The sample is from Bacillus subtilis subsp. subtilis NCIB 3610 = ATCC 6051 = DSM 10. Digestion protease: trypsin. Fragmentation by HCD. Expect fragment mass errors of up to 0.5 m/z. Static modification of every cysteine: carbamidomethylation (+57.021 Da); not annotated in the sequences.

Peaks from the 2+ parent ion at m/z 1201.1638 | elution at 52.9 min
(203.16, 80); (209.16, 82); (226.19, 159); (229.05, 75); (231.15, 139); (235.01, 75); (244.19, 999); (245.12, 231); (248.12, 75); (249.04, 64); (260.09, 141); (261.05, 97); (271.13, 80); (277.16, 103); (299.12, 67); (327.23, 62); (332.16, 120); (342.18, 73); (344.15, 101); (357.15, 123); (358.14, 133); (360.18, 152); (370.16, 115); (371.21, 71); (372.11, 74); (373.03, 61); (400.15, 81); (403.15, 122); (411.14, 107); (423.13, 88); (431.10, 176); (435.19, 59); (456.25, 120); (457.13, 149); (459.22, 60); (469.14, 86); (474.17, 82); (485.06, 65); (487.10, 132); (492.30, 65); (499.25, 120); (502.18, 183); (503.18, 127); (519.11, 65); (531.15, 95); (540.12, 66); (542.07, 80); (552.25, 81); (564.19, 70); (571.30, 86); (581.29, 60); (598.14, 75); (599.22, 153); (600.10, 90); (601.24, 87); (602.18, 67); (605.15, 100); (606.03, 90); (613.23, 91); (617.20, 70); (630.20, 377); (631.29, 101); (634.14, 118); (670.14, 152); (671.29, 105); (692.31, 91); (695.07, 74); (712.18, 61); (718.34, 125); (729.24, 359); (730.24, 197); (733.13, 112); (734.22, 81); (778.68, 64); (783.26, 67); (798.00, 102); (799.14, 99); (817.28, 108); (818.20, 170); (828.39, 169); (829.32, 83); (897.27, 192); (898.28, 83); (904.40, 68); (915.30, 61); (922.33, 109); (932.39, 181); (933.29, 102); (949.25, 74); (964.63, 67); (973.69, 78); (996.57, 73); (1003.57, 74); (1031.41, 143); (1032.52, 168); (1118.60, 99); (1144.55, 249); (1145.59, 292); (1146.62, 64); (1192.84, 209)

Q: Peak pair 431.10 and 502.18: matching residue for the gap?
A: Difference 71.08, in line with alanine (A) (residue mass 71.04).

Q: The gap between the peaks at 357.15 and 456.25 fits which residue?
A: The residue mass of valine (V) is 99.07, which matches the gap of 99.10.

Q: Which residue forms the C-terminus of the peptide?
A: It is lysine (K).

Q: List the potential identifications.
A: VMEAAQVVSVPHEQLIVDVIPK, confident

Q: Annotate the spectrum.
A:
244.19: y2
630.20: b6
729.24: b7
730.24: b7 iso1
897.27: b9-H2O
502.18: b5
431.10: b4
828.39: b8
226.19: y2-H2O
360.18: b3
231.15: b2
357.15: y3
403.15: a4
332.16: a3
456.25: y4
631.29: b6 iso1
613.23: b6-NH3
571.30: y5
829.32: b8 iso1
474.17: a5
203.16: a2
342.18: b3-H2O
996.57: b10-H2O
783.26: y7
712.18: b7-NH3
915.30: b9

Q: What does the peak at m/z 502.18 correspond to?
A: At m/z 502.18: b5, corresponding to the first 5 residues (VMEAA), charge 1+.

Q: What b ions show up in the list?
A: b2, b3, b4, b5, b6, b7, b8 and b9.

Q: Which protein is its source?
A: Cell division protein FtsA (ftsA, P28264), residues 110 to 131.

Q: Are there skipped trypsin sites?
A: Missed sites: 0.